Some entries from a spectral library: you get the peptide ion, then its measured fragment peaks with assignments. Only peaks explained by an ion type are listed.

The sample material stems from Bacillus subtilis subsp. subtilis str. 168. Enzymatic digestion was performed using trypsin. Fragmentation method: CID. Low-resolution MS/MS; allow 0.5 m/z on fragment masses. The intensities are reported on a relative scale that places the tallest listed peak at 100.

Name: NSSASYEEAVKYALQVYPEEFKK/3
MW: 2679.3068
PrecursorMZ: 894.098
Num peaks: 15
777.6 48 y6
778.7 26 y6+i
821.7 36 b15²⁺
827.5 26 y21³⁺
871.8 49 y14²⁺
940.6 88 y7
971.7 100 y16²⁺
1036.4 44 y17²⁺
1039.7 51 y8
1040.8 25 y8+i
1118.0 45 y18²⁺
1161.4 59 y19²⁺
1167.6 23 y9
1196.7 48 y20²⁺
1240.4 95 y21²⁺
Confidence in the match: firm, 99%